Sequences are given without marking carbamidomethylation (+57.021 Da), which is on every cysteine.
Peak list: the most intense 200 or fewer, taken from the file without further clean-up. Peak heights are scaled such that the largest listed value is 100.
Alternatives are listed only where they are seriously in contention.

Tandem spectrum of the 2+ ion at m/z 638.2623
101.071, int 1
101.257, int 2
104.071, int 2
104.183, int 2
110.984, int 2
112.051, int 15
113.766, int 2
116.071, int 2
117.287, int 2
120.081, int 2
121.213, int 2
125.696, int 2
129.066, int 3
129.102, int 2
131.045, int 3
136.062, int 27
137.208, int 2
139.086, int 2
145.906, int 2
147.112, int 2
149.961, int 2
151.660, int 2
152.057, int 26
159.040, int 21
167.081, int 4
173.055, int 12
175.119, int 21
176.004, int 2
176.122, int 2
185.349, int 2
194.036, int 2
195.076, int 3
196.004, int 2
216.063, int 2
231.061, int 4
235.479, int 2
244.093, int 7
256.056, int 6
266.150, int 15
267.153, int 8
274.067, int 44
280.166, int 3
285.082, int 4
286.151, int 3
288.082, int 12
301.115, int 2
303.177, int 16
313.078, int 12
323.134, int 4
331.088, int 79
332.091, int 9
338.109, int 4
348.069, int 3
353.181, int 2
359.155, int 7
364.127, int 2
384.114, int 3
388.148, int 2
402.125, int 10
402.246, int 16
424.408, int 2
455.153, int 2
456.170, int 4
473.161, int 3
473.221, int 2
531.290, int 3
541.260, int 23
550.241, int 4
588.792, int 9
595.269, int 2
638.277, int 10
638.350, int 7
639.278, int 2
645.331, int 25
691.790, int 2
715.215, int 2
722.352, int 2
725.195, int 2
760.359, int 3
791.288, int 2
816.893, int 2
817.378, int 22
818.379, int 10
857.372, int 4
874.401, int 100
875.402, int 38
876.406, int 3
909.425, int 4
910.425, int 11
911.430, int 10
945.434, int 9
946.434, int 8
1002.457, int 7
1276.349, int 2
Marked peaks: 175.119 (y1+ +R); 303.177 (y2+ +Q); 402.246 (y3+ +V); 531.290 (y4+ +E); 645.331 (y5+ +N); 760.359 (y6+ +D); 817.378 (y7+ +G); 874.401 (y8+ +G); 945.434 (y9+ +A); 473.221 (y9++); 1002.457 (y10+ +G); 159.040 (b1+ +(carb)-D); 274.067 (b2+ +D); 331.088 (b3+ +G); 402.125 (b4+ +A); 286.151 (y2-NH3+); 857.372 (y8-NH3+); 550.241 (y11-H2O++); 256.056 (b2-H2O+); 313.078 (b3-H2O+); 384.114 (b4-H2O+); 131.045 (a1+); 129.066 (int(GA)); 173.055 (int(DG)); 244.093 (int(NE)); 301.115 (int(DGAG)); 101.071 (imm. Q); 176.122 (y1+ iso1); 332.091 (b3+ iso1); 818.379 (y7+ iso1); 875.402 (y8+ iso1); 876.406 (y8+ iso2); 946.434 (y9+ iso1)
Proposed sequence: (carb)-DDGAGGDNEVQR
Probability correct: 99%
PTMs: carbamylation on the N-terminus
Molecular formula: C47H74N18O24
Precursor error: -1.8 ppm
Protein's organism: Homo sapiens
Order taken from the database: none

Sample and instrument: Species of origin: Homo sapiens. Conditions of this sample: method: Q Exactive. Note that fragmentation was by HCD.